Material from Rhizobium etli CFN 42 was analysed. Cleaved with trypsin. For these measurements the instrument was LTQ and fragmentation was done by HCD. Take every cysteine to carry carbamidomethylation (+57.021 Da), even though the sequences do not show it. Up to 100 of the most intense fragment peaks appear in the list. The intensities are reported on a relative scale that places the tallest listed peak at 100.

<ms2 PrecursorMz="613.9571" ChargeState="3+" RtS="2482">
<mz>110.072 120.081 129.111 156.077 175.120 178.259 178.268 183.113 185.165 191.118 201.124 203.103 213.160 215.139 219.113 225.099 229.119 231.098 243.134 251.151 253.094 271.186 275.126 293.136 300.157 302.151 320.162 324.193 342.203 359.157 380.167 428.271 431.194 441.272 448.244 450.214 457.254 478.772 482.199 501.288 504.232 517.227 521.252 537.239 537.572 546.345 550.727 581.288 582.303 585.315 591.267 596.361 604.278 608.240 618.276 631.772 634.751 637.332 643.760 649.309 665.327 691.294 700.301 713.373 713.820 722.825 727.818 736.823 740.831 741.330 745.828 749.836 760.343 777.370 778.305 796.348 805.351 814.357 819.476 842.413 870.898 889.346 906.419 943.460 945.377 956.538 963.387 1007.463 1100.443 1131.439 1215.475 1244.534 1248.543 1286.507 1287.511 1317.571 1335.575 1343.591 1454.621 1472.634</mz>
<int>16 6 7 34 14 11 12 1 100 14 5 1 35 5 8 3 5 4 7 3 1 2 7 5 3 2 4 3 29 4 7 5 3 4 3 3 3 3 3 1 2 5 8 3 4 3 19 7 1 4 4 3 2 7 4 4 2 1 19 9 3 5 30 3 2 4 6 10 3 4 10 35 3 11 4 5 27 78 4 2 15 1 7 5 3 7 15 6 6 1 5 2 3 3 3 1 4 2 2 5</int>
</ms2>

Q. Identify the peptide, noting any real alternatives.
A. VIEVLADHGQCTHSHH (prob. 0.99)

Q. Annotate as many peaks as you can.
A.
110.072 immonium H
156.077 y1
185.165 a2
201.124 internal EV-CO
213.160 b2
215.139 internal IE-CO
225.099 internal HS
229.119 internal EV
243.134 internal IE
253.094 internal DH
275.126 y2-H2O
293.136 y2
300.157 internal LAD
324.193 b3-H2O
342.203 b3
380.167 y3
441.272 b4
482.199 y8^2
517.227 y4
550.727 y9^2
608.240 y10^2
618.276 y5
634.751 y11-H2O^2
643.760 y11^2
691.294 y12-H2O^2
700.301 y12^2
740.831 y13-H2O^2
741.330 y13-H2O^2 13C
749.836 y13^2
778.305 y6
805.351 y14-H2O^2
814.357 y14^2
870.898 y15^2
889.346 y7-NH3
945.377 y8-H2O
963.387 y8
1100.443 y9
1215.475 y10
1286.507 y11
1287.511 y11 13C

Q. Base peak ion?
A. What appears at m/z 185.165 is a2, namely the first 2 residues (VI), charge 1+, minus CO.